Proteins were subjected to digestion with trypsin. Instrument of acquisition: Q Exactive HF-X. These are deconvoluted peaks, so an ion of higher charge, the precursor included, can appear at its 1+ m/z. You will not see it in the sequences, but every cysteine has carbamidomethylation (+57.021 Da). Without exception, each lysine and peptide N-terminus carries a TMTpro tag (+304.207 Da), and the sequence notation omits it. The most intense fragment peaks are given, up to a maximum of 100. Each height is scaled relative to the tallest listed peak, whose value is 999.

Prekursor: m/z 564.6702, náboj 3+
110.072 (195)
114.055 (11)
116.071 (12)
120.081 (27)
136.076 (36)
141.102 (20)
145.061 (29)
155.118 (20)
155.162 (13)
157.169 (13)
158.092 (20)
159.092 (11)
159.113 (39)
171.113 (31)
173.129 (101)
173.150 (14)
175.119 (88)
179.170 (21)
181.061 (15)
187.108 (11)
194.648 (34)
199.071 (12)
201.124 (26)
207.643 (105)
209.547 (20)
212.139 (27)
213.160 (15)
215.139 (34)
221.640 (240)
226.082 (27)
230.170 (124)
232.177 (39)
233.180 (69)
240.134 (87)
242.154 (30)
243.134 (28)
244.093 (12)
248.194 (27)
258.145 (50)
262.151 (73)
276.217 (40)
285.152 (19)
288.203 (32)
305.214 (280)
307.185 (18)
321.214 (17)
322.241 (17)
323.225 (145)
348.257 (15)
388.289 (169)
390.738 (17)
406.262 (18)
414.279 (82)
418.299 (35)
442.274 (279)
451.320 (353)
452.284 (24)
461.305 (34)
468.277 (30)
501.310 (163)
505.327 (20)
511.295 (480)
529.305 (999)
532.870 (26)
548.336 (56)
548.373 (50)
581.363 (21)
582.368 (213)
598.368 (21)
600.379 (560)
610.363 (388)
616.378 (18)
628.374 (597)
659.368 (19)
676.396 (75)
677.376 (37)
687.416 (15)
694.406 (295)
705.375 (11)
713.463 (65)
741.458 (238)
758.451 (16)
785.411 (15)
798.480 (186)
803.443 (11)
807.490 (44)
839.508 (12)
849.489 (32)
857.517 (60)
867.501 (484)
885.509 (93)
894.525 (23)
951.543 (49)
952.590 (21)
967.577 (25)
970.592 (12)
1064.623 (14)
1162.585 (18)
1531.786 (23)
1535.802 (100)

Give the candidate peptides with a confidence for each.
HSVLGSIENK
Estimated probability: 99%

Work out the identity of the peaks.
imm H at 110.072; GS internal at 145.061; SV-CO internal at 159.113; LG internal at 171.113; SI-CO internal at 173.129; SV internal at 187.108; SI internal at 201.124; VL internal at 213.160; IE-CO internal at 215.139; b1++ at 221.640; EN-H2O internal at 226.082; LGS-H2O internal at 240.134; IE internal at 243.134; EN internal at 244.093; LGS internal at 258.145; intact tag at 305.214; b5-H2O++ at 390.738; a1 at 414.279; b1 at 442.274; y1 at 451.320; a2 at 501.310; b2-H2O at 511.295; b2 at 529.305; y2-NH3 at 548.336; a3 at 600.379; b3-H2O at 610.363; b3 at 628.374; y3-H2O at 676.396; y3-NH3 at 677.376; y3 at 694.406; a4 at 713.463; b4 at 741.458; b5 at 798.480; y4 at 807.490; a6 at 857.517; b6-H2O at 867.501; b6 at 885.509; y5 at 894.525; y6 at 951.543; y7 at 1064.623

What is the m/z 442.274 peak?
The ion b1 gives the peak at m/z 442.274; it corresponds to the first residue (H), charge 1+.

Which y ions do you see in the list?
y1, y3, y4, y5, y6 and y7.

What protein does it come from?
N-terminal amino-acid N(alpha)-acetyltransferase NatA (NAA10, A0A9F2MVN1), residues 170 to 179.

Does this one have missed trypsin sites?
None present.